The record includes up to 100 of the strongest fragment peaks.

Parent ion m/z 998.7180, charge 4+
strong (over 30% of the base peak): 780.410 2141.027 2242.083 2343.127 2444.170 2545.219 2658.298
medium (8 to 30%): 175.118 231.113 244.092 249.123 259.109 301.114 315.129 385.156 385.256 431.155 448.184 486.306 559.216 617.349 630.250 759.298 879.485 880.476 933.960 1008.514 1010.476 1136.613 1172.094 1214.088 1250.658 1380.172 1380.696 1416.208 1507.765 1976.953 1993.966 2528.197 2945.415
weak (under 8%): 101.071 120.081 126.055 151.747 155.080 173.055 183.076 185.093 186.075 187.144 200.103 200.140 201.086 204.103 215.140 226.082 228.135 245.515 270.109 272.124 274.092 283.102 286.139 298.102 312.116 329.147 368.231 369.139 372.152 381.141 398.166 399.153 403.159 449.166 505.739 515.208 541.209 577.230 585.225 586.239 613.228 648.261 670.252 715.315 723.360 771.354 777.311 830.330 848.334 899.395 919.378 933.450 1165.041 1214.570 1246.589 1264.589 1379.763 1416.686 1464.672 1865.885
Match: EFGDQAEAAQDATLTTTTFQNEDEKNKEVYMTPLR
Chance of being right: 99%
Modifications: none
Explained intensity: 76%
Order not fixed by the main ion series: E1-D4, D11-A12, N21-K25, P33-L34
Ion assignments:
101.071	immonium Q
120.081	immonium F
173.055	internal GD
175.118	y1
183.076	internal AE-18
187.144	internal TL-28
200.103	internal QA
201.086	internal AE
215.140	internal TL
244.092	internal DQ
249.123	a2
259.109	b2-18
272.124	internal AEA
301.114	internal GDQ
315.129	internal DQA
329.147	internal QAE
368.231	y3-17
372.152	internal QNE
385.256	y3
431.155	b4-18
448.184	internal FGDQ
449.166	b4
486.306	y4
559.216	b5-18
577.230	b5
617.349	y5
630.250	b6-18
648.261	b6
759.298	b7-18
777.311	b7
780.410	y6
830.330	b8-18
848.334	b8
879.485	y7
919.378	b9
933.450	y15^2
1008.514	y8
1136.613	y9
1214.088	y20-17^2
1250.658	y10
1264.589	y21-17^2
1380.172	y23^2
1865.885	y15
1976.953	y16-17
1993.966	y16
2141.027	y17
2242.083	y18
2343.127	y19
2444.170	y20
2528.197	y21-17
2545.219	y21
2658.298	y22
2945.415	y25

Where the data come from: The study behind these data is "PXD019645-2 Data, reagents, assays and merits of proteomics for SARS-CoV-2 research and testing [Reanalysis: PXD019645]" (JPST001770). The protease here was trypsin. For these measurements the instrument was Orbitrap Fusion Lumos.